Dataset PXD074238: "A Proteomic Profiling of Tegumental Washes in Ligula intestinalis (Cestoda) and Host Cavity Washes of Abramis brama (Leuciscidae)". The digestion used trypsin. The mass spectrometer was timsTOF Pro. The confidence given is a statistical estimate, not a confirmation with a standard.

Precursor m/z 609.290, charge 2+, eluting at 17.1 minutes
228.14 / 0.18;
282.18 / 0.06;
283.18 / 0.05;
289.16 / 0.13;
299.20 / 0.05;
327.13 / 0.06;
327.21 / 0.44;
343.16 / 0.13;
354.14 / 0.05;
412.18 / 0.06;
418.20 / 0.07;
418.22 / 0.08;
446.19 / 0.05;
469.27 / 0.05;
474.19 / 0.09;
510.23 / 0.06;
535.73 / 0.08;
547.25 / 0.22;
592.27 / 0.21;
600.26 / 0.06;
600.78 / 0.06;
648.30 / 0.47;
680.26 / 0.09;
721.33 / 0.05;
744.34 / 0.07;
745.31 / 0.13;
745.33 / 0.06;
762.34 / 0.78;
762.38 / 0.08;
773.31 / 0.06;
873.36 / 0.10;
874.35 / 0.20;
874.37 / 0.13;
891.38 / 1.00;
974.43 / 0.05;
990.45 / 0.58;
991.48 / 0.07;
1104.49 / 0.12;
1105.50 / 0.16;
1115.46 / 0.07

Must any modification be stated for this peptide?
The answer is no.

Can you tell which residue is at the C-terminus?
It is arginine (R).

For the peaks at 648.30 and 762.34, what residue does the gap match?
Gap 114.04: asparagine (N), residue mass 114.04.

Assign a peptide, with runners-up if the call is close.
1. INVENTEENR [0.99]

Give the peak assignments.
b2: 228.14
y2: 289.16
a3: 299.20
b3: 327.21
internal NVE: 343.16
y3: 418.20
y7++: 446.19
y4: 547.25
parent-NH3++: 600.78
y5: 648.30
y6-H2O: 744.34
y6-NH3: 745.31
y6: 762.34
y7-H2O: 873.36
y7-NH3: 874.35
y7: 891.38
y8: 990.45
y9: 1104.49
y9 isotope: 1105.50